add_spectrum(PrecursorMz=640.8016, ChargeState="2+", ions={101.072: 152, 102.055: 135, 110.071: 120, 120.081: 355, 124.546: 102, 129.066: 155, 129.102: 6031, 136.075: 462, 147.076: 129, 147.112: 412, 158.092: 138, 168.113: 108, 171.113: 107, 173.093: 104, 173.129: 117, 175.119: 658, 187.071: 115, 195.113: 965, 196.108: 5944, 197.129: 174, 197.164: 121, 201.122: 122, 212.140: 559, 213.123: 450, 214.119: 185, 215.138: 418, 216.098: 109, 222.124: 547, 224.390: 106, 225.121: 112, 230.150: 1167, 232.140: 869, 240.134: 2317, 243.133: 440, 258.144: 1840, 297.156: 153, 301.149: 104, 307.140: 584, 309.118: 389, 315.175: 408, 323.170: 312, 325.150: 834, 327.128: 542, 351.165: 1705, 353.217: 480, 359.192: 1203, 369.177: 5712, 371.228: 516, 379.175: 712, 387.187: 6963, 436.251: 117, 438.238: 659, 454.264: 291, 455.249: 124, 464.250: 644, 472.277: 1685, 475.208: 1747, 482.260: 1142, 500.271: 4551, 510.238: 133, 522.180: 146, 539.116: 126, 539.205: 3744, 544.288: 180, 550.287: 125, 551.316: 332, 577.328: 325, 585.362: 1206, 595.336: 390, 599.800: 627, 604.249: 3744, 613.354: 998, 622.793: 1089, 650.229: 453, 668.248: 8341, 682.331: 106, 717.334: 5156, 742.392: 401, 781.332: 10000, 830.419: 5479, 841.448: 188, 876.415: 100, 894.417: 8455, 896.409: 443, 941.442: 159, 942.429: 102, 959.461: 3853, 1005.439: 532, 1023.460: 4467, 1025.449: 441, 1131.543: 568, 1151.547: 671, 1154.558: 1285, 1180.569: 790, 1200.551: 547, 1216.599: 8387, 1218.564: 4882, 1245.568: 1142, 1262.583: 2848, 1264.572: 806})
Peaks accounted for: 102.055 (a1), 158.092 (y1-NH3), 175.119 (y1), 215.138 (int(EL-CO)), 225.121 (int(EL-H2O)), 230.150 (a2), 232.140 (y2), 240.134 (b2-H2O), 243.133 (int(EL)), 258.144 (b2), 315.175 (y3-CH4SO), 353.217 (int(KEL-H2O)), 359.192 (a3), 369.177 (b3-H2O), 371.228 (int(KEL)), 379.175 (y3), 387.187 (b3), 472.277 (a4), 475.208 (y4-CH4SO), 482.260 (b4-H2O), 500.271 (b4), 522.180 (y4-NH3), 539.205 (y4), 585.362 (a5), 604.249 (y5-CH4SO), 613.354 (b5), 668.248 (y5), 717.334 (y6-CH4SO), 742.392 (b6), 781.332 (y6), 830.419 (y7-CH4SO), 894.417 (y7), 959.461 (y8-CH4SO), 1005.439 (y8-H2O), 1023.460 (y8), 1151.547 (y9)
Call: (+27.99)-TKELLEC(+57.02)M(+15.99)GR (likely, 80%) / T(+27.99)KELLEC(+57.02)M(+15.99)GR (unlikely, 5%)
The site of the modification is ambiguous.

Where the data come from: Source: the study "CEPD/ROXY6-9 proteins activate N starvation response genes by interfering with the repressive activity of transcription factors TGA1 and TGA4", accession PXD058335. The analysed material came from Arabidopsis thaliana. Recorded for this sample: strain: Col-0; material: root; treatment: biotin 150 µM, 1 h; extract: streptavidin pull-down of biotinylated proteins. Protein cleavage by trypsin. The measurements were made on Q Exactive HF. The peak lists were processed by MaxQuant, which moves fragments of known charge to their 1+ m/z.